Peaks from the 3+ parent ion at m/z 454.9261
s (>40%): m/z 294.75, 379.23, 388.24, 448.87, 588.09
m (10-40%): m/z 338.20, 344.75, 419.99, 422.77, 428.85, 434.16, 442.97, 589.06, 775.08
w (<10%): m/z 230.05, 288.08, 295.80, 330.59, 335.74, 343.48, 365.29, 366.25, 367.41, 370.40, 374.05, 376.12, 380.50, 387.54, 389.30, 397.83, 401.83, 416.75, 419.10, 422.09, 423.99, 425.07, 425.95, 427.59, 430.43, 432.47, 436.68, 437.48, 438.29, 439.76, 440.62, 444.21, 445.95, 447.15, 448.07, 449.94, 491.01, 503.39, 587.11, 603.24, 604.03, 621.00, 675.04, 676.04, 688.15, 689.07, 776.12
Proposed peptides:
1. (+229.16)-TQQTSPDK(+229.16) (90%)
Modifications: a TMT 6/10/11-plex tag on the N-terminus and a TMT 6/10/11-plex tag on K8
Calculated mass: 1361.7556 Da
Protein: N-alpha-acetyltransferase 15, NatA auxiliary subunit (Naa15, Q80UM3)
Position in protein: 177-184
Taxon: Mus musculus
Measured neutral mass: 1361.756 Da
Order taken from the database: T1-Q3
Identified fragments:
- 294.75: y3++
- 338.20: y4++
- 344.75: b4++
- 376.12: y1
- 379.23: b5-H2O++
- 388.24: b5++
- 436.68: b6++
- 448.87: precursor-H2O+++
- 491.01: y2
- 587.11: b3
- 588.09: y3
- 589.06: y3 isotope
- 675.04: y4
- 676.04: y4 isotope
- 688.15: b4
- 689.07: b4 isotope
- 775.08: b5

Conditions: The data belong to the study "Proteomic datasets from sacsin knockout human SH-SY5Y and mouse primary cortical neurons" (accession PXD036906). Source species: Mus musculus. For digestion, trypsin was used. Fragmentation was carried out by CID. Fragments were measured at unit resolution, so match them within 0.5 m/z.